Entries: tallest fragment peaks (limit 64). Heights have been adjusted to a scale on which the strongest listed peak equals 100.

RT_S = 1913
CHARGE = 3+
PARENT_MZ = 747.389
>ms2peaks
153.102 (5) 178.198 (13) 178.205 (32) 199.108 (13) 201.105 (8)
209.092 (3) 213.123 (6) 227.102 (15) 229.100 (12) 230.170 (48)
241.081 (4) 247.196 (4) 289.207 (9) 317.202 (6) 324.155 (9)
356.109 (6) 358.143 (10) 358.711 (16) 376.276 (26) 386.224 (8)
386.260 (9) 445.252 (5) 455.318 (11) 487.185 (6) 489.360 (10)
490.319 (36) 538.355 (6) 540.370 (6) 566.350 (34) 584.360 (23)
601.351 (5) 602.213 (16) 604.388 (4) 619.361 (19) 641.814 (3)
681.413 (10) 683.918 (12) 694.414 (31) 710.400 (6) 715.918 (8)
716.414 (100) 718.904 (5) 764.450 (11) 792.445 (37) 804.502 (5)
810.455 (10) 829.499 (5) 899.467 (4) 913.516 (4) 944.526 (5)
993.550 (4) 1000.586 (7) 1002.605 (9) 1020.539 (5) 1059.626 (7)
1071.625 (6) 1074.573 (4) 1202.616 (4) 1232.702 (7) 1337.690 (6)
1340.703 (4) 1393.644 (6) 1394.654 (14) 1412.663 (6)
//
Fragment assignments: 376.28 -> y1, 490.32 -> y2, 619.36 -> y3, 716.41 -> y4, 358.71 -> y4++, 829.50 -> y5, 944.53 -> y6, 1202.62 -> y8, 227.10 -> b2, 584.36 -> b3, 681.41 -> b4, 810.46 -> b5, 601.35 -> y3-H2O, 209.09 -> b2-H2O, 566.35 -> b3-H2O, 792.45 -> b5-H2O, 445.25 -> b6-H2O++, 1020.54 -> b7-H2O, 1393.64 -> b10-H2O, 199.11 -> a2, 201.11 -> int(PM-CO), 229.10 -> int(PM), 324.16 -> int(PEP), 358.14 -> int(EPM), 455.32 -> int(PK(+229.16)), 487.19 -> int(EPME), 602.21 -> int(PMEED), 230.17 -> tag ion
Best match: EPK(+229.16)PEPMEEDLPENK(+229.16)
Certainty: 0.99
Monoisotopic mass: 2239.1448 Da; Share of listed intensity explained: 63%; Neutral mass: 2239.145 Da; Residues whose order the peaks leave open: E1-P2, P6-M7

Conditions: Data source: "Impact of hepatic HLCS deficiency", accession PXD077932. The sample was sourced from Mus musculus. Experimental condition: run type: fraction series; material: liver; genotype: Hlcs floxed; time: 24 h fasted; tmt mix: eGFP-injected control and iCre-injected Hlcs liver knockout; fraction: 2. Proteins were subjected to digestion with trypsin. The peptide ions were fragmented by HCD; the mass spectrometer was Orbitrap Fusion Lumos.